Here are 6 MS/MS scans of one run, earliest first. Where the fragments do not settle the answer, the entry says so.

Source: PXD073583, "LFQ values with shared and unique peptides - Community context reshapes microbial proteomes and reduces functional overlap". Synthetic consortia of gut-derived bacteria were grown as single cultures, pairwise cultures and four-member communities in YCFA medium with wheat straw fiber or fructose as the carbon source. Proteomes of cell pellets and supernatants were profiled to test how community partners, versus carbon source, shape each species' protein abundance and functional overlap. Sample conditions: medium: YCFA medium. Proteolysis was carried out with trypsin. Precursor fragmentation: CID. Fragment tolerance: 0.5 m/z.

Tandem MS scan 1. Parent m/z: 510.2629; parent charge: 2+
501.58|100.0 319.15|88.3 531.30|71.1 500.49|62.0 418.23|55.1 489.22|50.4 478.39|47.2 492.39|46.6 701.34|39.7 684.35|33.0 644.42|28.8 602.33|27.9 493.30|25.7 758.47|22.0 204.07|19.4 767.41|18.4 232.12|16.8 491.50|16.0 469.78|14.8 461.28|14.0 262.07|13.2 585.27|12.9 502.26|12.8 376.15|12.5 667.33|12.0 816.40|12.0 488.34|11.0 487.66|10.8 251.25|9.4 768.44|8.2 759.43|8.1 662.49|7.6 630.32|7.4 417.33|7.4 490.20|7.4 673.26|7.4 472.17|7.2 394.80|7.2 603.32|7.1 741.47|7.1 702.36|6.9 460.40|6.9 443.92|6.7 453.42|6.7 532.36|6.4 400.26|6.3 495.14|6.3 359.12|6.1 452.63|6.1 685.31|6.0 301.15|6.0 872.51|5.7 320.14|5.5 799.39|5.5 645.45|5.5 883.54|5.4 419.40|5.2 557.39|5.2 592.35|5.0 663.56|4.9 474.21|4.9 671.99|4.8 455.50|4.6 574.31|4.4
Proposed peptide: M[Oxidation]NNIIVN[Deamidated]GK (secure)
From protein: non-reducing end alpha-L-arabinofuranosidase (SAMN02745229_01022, A0A1M5WEP8)
Assignments:
- 501.58: precursor-H2O^2
- 319.15: y3
- 531.30: y5
- 418.23: y4
- 489.22: b4
- 701.34: b6
- 684.35: b6-NH3
- 644.42: y6
- 602.33: b5
- 758.47: y7
- 204.07: y2
- 262.07: b2
- 585.27: b5-NH3
- 376.15: b3
- 816.40: b7
- 759.43: y7+i
- 490.20: b4+i
- 472.17: b4-NH3
- 603.32: b5+i
- 741.47: y7-NH3
- 702.36: b6+i
- 532.36: y5+i
- 400.26: y4-H2O
- 359.12: b3-NH3
- 685.31: b6-NH3+i
- 301.15: y3-H2O
- 872.51: y8
- 799.39: b7-NH3
- 645.45: y6+i
- 419.40: y4+i
- 574.31: a5

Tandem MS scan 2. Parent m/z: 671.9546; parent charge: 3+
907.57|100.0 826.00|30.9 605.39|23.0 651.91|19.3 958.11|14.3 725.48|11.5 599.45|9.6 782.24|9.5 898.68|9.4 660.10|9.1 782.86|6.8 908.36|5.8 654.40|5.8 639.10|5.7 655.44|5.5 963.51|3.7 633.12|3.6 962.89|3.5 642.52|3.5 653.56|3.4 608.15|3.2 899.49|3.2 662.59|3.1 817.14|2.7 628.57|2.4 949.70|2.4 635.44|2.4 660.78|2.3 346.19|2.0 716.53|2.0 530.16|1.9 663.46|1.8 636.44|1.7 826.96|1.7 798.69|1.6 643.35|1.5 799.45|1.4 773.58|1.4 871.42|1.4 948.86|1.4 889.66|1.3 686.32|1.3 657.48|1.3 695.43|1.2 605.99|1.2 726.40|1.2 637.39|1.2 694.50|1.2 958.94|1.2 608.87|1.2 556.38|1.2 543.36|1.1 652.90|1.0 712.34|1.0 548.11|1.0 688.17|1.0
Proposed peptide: VTYSNFSNETSENHNN[Deamidated]R (outside chance); else VTYSNFSNETSENHN[Deamidated]NR (outside chance); else VTYSNFSNETSEN[Deamidated]HNNR (outside chance); else VTYSNFSN[Deamidated]ETSENHNNR (outside chance)
Localization is not certain.
From protein: Long-chain acyl-CoA synthetase (SAMN02745229_02182, A0A1M5ZE16)
Assignments (best match):
- 907.57: y15^2
- 826.00: y14^2
- 605.39: y15^3
- 651.91: y11^2
- 958.11: y16^2
- 725.48: y12^2
- 599.45: y10-H2O^2 or y15-H2O^3
- 782.24: y13^2 or b7-NH3
- 898.68: y15-H2O^2 or y15-NH3^2
- 639.10: y16^3
- 346.19: b3-H2O

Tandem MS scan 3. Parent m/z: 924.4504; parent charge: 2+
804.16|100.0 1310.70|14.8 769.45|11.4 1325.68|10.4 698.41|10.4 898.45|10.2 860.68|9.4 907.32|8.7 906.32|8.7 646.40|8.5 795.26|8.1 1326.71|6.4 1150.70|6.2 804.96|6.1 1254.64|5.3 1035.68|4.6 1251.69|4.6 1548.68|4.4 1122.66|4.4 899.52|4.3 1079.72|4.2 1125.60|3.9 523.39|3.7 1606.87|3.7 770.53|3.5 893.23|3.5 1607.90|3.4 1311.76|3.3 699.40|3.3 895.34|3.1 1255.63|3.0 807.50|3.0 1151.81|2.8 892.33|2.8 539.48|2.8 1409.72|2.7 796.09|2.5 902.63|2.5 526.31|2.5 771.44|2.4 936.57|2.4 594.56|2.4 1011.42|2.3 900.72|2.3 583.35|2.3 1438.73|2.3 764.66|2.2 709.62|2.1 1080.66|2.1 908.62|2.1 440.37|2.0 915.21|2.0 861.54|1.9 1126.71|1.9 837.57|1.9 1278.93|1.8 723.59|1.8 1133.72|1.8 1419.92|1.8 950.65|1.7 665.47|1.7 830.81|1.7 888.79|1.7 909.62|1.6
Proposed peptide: GAIPAIAENLEAN[Deamidated]GYTDK (secure)
From protein: Ribosomal protein L11 methyltransferase (prmA, A0A1M5Z904)
Assignments:
- 804.16: y15^2
- 769.45: y7
- 1325.68: y12
- 698.41: y6
- 898.45: y8
- 860.68: y16^2
- 1326.71: y12+i
- 1150.70: b12
- 1254.64: y11
- 1122.66: a12
- 899.52: y8+i
- 1079.72: b11
- 1125.60: y10
- 523.39: b6
- 1606.87: y15
- 770.53: y7+i
- 1607.90: y15+i
- 699.40: y6+i
- 1255.63: y11+i
- 1151.81: b12+i
- 526.31: y4
- 594.56: b7
- 583.35: y5
- 1438.73: y13
- 1080.66: b11+i
- 1126.71: y10+i
- 837.57: b9
- 1133.72: b12-NH3
- 950.65: b10

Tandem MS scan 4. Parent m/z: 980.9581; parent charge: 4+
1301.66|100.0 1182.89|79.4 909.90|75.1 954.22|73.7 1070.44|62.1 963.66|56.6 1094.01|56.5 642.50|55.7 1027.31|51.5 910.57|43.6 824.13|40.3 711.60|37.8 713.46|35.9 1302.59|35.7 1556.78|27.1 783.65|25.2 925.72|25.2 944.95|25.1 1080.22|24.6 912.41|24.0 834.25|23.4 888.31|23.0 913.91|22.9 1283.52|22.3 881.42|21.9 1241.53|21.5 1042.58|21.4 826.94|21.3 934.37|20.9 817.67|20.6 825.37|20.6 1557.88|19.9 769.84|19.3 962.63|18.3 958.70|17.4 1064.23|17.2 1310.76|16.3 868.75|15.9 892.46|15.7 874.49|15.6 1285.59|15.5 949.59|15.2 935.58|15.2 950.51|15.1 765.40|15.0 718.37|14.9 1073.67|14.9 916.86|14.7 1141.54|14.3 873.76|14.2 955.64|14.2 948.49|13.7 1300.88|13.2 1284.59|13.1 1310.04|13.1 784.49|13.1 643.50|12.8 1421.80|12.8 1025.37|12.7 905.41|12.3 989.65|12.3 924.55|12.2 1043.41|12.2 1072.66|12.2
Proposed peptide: M[Oxidation]EGQFSEFNSQPSAPTLSFGDPQPQAAAAQAAPAPETK picked at isotope +1 (probable)
From protein: Uncharacterized conserved protein YaaN involved in tellurite resistance (SAMN02745229_02829, A0A1M5ZYL4)
Assignments:
- 1301.66: b11
- 1182.89: y24^2
- 909.90: y19^2
- 642.50: y6
- 1027.31: y21^2
- 824.13: y17^2
- 711.60: y15^2
- 713.46: y7
- 1302.59: b11+i
- 1556.78: b14
- 1080.22: b20^2
- 1042.58: b19-H2O^2
- 1557.88: b14+i
- 643.50: y6+i
- 1421.80: y15

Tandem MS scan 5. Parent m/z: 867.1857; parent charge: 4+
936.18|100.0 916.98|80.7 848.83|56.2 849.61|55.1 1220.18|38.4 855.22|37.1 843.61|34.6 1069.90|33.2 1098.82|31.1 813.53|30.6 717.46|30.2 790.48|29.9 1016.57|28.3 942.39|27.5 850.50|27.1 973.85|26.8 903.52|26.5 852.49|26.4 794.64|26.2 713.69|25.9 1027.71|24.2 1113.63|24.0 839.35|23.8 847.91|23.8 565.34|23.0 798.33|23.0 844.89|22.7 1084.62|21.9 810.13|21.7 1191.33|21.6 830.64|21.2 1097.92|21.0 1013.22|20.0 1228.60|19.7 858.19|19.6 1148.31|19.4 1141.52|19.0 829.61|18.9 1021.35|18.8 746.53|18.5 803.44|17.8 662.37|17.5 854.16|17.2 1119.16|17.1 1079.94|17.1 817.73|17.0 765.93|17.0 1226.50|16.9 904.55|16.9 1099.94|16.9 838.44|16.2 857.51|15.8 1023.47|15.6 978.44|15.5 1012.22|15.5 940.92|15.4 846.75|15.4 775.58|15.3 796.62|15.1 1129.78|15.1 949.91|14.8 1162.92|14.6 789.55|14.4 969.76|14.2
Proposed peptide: NPHLRPTAVDDIEEPWPGLVSGGPNVGLQDER picked at isotope +1 (favoured); else N[Deamidated]PHLRPTAVDDIEEPWPGLVSGGPNVGLQDER (outside chance)
Deamidation and a 13C precursor both add about 1 Da.
Assignments (best match):
- 936.18: b16^2
- 916.98: b26^3
- 1069.90: b19^2
- 813.53: b23^3
- 717.46: y6
- 794.64: b14^2 or b22^3
- 1027.71: y9
- 1084.62: y10
- 1191.33: b22^2
- 1013.22: b18^2
- 1228.60: y12
- 1141.52: y11
- 1119.16: b20^2
- 1162.92: b21^2

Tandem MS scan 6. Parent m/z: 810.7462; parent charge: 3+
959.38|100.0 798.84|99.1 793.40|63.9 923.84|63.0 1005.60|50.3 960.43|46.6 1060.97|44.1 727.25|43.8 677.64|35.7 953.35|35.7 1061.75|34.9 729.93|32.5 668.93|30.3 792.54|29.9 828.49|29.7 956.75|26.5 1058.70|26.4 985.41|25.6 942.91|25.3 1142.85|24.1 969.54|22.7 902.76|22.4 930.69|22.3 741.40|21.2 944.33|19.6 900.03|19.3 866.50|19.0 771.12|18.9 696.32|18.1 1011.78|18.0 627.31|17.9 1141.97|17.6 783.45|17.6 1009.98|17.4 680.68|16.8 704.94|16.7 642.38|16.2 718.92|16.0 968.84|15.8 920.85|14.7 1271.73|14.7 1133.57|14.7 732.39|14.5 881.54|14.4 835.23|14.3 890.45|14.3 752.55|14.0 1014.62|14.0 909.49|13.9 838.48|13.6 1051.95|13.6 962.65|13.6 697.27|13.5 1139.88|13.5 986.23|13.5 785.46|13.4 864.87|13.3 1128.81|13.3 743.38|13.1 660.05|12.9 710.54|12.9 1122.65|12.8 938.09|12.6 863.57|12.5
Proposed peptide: DKGELVNN[Deamidated]TVVTTVMSNFGLYK (uncertain); else DKGELVN[Deamidated]NTVVTTVMSNFGLYK (uncertain)
Localization is not certain.
From protein: Phosphoglucosamine mutase (glmM, A0A1M6FJV8)
Assignments (best match):
- 959.38: y8
- 960.43: y8+i
- 1060.97: b20^2
- 729.93: y13^2
- 828.49: y7
- 1058.70: y9
- 1142.85: b21^2
- 902.76: b17^2
- 741.40: y6
- 627.31: y5
- 680.68: y12^2
- 642.38: b6
- 1271.73: b12